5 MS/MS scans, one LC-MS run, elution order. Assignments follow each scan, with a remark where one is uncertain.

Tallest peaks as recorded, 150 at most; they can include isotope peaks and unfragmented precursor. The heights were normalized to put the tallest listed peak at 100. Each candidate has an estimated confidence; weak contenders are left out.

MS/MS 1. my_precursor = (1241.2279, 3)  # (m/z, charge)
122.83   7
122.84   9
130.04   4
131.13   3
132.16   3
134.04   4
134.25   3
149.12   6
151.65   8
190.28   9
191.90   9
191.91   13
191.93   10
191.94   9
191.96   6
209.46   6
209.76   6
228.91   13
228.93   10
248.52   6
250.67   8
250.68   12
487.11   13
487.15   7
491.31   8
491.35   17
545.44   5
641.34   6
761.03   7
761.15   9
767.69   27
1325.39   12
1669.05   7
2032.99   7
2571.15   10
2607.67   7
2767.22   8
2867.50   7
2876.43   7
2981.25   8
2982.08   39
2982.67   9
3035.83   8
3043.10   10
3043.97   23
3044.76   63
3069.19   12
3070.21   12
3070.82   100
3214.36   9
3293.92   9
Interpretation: unassigned

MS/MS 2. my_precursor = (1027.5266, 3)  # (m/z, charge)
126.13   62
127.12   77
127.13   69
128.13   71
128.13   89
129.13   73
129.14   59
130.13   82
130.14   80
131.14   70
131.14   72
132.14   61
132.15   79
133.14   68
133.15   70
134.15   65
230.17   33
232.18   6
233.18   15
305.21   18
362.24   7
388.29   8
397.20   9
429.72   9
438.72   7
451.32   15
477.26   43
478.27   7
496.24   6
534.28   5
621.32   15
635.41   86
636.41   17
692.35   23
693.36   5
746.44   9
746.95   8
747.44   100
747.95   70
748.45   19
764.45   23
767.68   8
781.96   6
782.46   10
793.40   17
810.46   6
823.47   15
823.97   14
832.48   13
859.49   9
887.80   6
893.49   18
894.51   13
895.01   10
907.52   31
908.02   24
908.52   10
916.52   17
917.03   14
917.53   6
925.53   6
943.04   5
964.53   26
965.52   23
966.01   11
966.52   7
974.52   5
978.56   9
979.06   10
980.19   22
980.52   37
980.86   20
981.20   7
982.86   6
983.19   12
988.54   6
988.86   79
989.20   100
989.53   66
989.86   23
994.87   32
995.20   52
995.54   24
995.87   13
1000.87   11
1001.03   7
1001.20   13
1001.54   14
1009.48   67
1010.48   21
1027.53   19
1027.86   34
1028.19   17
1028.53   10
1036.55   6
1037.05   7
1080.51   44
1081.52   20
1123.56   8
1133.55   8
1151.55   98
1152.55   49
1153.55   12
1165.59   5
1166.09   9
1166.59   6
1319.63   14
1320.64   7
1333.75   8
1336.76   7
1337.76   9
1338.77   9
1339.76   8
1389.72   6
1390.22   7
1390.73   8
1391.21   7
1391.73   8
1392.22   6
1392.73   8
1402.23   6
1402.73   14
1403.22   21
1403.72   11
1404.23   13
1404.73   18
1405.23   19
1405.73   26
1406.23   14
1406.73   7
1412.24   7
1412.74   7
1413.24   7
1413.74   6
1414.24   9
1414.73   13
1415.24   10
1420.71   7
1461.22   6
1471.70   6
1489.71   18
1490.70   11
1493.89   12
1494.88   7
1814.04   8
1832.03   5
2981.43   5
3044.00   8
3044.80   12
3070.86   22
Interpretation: unidentified

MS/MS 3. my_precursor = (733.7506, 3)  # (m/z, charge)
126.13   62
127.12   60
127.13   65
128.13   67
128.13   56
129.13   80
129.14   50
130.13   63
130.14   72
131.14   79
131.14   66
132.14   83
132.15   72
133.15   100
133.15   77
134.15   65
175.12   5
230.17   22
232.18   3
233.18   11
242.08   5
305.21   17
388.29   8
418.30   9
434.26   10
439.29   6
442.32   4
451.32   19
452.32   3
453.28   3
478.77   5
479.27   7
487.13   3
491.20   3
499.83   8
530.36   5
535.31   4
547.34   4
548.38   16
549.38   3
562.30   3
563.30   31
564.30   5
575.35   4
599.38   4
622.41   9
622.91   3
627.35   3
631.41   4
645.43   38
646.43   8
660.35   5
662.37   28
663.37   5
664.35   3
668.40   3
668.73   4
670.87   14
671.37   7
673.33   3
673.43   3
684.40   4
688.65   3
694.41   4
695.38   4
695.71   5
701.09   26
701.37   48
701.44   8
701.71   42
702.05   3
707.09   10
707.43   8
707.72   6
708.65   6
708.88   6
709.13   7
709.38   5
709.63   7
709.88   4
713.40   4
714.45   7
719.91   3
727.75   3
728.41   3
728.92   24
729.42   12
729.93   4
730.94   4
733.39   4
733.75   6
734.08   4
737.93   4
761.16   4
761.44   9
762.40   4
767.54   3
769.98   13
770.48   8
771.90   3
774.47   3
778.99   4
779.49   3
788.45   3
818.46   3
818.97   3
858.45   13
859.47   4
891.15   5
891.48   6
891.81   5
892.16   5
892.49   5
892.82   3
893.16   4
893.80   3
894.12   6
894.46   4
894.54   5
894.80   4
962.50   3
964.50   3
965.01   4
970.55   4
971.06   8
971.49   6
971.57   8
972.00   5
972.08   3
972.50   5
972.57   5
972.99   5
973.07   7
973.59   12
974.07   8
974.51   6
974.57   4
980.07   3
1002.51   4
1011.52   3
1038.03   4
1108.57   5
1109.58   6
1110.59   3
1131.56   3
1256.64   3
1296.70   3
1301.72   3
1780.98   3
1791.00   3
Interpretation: (tmtpro)-EEPPTPK(tmtpro)S(ph)PPK(tmtpro)
Probability: 95%
Share of listed intensity explained: 70%
Fragment annotation: 126.13 -> tag reporter, 127.12 -> tag reporter, 127.13 -> tag reporter, 128.13 -> tag reporter, 128.13 -> tag reporter, 129.13 -> tag reporter, 129.14 -> tag reporter, 130.13 -> tag reporter, 130.14 -> tag reporter, 131.14 -> tag reporter, 131.14 -> tag reporter, 132.14 -> tag reporter, 132.15 -> tag reporter, 133.15 -> tag reporter, 133.15 -> tag reporter, 134.15 -> tag reporter, 305.21 -> whole tag, 434.26 -> b1, 451.32 -> y1, 452.32 -> y1 iso1, 530.36 -> y2-H2O, 535.31 -> a2, 548.38 -> y2, 549.38 -> y2 iso1, 563.30 -> b2, 564.30 -> b2 iso1, 622.41 -> y6-H3PO4++, 622.91 -> y6-H3PO4++ iso1, 631.41 -> TPK(tmtpro) internal, 645.43 -> y3, 646.43 -> y3 iso1, 660.35 -> b3, 694.41 -> b7++, 701.09 -> precursor-H3PO4+++, 713.40 -> y7-NH3++, 714.45 -> y4-H3PO4, 727.75 -> precursor-H2O+++, 728.92 -> b8-H3PO4++, 729.42 -> b8-H3PO4++ iso1, 729.93 -> b8-H3PO4++ iso2, 733.75 -> precursor+++, 734.08 -> precursor+++ iso1, 761.44 -> y8-H2O++, 769.98 -> y9-H3PO4++, 770.48 -> y9-H3PO4++ iso1, 858.45 -> b5

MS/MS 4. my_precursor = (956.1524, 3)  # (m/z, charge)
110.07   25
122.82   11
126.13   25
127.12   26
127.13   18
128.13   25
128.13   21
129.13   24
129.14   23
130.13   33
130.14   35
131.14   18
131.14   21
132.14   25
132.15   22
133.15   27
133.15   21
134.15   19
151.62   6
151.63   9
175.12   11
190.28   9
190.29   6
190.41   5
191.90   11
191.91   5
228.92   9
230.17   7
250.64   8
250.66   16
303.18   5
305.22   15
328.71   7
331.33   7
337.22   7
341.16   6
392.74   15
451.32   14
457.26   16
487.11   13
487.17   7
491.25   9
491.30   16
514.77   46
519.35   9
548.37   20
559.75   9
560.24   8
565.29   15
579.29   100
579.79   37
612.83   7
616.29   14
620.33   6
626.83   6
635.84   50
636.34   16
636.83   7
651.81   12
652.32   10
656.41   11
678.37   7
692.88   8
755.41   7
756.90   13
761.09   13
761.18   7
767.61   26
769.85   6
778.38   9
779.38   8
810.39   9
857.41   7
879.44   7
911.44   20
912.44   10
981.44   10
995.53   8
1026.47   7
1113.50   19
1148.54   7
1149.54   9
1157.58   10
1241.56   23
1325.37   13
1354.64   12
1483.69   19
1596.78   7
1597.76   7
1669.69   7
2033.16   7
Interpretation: (tmtpro)-TIHQEDELIEIQSDTGTWYQR
Probability: 99%
Share of listed intensity explained: 68%
Fragment annotation: 110.07 -> H immonium, 126.13 -> tag reporter, 127.12 -> tag reporter, 127.13 -> tag reporter, 128.13 -> tag reporter, 128.13 -> tag reporter, 129.13 -> tag reporter, 129.14 -> tag reporter, 130.13 -> tag reporter, 130.14 -> tag reporter, 131.14 -> tag reporter, 131.14 -> tag reporter, 132.14 -> tag reporter, 132.15 -> tag reporter, 133.15 -> tag reporter, 133.15 -> tag reporter, 134.15 -> tag reporter, 175.12 -> y1, 303.18 -> y2, 305.22 -> whole tag, 328.71 -> b3++, 392.74 -> b4++, 457.26 -> b5++, 514.77 -> b6++, 519.35 -> b2, 579.29 -> b7++, 579.79 -> b7++ iso1, 626.83 -> b8-H2O++, 635.84 -> b8++, 636.34 -> b8++ iso1, 636.83 -> b8++ iso2, 652.32 -> y4, 656.41 -> b3, 756.90 -> b10++, 810.39 -> y6, 911.44 -> y7, 912.44 -> y7 iso1, 1026.47 -> y8, 1113.50 -> y9, 1157.58 -> b7, 1241.56 -> y10, 1354.64 -> y11, 1483.69 -> y12, 1596.78 -> y13

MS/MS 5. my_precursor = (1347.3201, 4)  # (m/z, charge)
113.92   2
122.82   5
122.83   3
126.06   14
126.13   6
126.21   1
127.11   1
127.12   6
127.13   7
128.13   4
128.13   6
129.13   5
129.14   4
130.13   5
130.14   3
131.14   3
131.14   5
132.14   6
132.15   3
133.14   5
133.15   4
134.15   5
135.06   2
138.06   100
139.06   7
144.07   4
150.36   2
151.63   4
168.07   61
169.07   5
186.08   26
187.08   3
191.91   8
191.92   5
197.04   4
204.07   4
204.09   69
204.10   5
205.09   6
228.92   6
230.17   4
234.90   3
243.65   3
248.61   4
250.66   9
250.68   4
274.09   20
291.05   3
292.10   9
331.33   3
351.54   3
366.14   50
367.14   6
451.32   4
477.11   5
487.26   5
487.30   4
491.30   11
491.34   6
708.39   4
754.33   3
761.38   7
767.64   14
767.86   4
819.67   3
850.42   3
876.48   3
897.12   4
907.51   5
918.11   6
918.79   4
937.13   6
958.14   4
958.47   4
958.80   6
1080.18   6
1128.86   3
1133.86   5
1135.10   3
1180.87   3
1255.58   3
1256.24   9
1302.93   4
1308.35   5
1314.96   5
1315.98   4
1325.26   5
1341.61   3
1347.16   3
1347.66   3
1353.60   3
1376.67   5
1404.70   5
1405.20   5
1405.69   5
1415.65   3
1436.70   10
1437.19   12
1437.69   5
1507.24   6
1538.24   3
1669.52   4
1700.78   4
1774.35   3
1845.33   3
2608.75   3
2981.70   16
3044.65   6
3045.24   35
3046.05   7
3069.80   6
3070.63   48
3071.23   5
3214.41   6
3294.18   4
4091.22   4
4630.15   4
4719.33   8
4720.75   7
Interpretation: unassigned

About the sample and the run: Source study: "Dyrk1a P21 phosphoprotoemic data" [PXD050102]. The sample derives from Mus musculus. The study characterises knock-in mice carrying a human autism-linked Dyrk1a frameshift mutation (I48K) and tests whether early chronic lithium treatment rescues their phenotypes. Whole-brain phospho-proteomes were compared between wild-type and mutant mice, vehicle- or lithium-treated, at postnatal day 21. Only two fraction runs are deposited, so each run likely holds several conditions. Sample conditions: material: whole brain; time: postnatal day 21; extract: phosphopeptide immunoaffinity enrichment. The protease here was trypsin. MS2 spectra: HCD, acquired on Orbitrap Fusion.